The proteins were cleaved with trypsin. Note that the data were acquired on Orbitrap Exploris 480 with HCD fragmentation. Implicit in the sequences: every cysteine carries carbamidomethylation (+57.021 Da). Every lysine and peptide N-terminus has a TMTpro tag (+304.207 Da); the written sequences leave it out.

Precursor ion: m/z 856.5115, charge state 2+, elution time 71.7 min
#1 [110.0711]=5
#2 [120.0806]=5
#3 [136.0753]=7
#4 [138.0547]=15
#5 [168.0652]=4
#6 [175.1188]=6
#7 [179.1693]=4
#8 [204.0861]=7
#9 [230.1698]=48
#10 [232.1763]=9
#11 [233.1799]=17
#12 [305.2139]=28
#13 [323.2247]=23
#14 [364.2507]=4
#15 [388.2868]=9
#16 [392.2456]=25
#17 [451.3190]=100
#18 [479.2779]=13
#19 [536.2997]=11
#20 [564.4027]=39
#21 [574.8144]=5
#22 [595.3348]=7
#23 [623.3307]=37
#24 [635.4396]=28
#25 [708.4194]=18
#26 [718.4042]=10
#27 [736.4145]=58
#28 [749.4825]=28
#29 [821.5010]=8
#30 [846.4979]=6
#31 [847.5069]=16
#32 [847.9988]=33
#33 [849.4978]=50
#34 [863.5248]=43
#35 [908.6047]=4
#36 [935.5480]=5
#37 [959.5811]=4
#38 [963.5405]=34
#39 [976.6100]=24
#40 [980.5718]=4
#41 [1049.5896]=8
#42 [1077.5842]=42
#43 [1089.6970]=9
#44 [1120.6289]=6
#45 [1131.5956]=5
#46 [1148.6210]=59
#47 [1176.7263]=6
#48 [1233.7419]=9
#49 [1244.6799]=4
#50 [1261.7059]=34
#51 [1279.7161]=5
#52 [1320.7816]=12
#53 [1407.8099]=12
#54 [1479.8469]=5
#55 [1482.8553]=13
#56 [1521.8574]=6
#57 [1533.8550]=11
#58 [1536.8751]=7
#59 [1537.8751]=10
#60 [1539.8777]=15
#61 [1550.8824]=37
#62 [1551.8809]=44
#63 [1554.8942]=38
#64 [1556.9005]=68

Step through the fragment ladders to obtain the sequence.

Precursor neutral mass is 1711.008 Da (m/z 856.5115, charge state 2+).

Beginning at water plus a proton (19.018), read the y ions from the C-terminus:
y1 451.3190: +432.3012 = K(+304.21)
y2 564.4027: +113.0837 = L/I
y3 635.4396: +71.0369 = A
y4 749.4825: +114.0429 = N
y5 863.5248: +114.0423 = N
y6 976.6100: +113.0852 = L/I
y7 1089.6970: +113.0870 = L/I
y8 1176.7263: +87.0293 = S
y9 1233.7419: +57.0156 = G
y10 1320.7816: +87.0397 = S
From the end of the y ladder to the whole peptide (MH+): 391.23 = S with the terminal +304.21

The b series is read from the N-terminus and starts from a proton (1.007):
b1 392.2456: +391.2383 = S with the terminal +304.21
b2 479.2779: +87.0323 = S
b3 536.2997: +57.0218 = G
b4 623.3307: +87.0310 = S
b5 736.4145: +113.0838 = L/I
b6 849.4978: +113.0833 = L/I
b7 963.5405: +114.0427 = N
b8 1077.5842: +114.0437 = N
b9 1148.6210: +71.0368 = A
b10 1261.7059: +113.0849 = L/I
Last b ion to MH+ minus water: 432.30 = K(+304.21)

The peptide SSGSLLNNAIK is the match, with a theoretical mass of 1711.013 Da. Caveat: nothing in these steps tells L from I.

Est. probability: 99%
Explained peaks: 305.21 cleaved tag, 364.25 a1, 392.25 b1, 451.32 y1, 479.28 b2, 536.30 b3, 564.40 y2, 595.33 a4, 623.33 b4, 635.44 y3, 708.42 a5, 718.40 b5-H2O, 736.41 b5, 749.48 y4, 821.50 a6, 846.50 y5-NH3, 847.51 parent-H2O 2+, 848.00 parent-NH3 2+, 849.50 b6, 863.52 y5, 935.55 a7, 959.58 y6-NH3, 963.54 b7, 976.61 y6, 1049.59 a8, 1077.58 b8, 1089.70 y7, 1120.63 a9, 1131.60 b9-NH3, 1148.62 b9, 1176.73 y8, 1233.74 y9, 1244.68 b10-NH3, 1261.71 b10, 1320.78 y10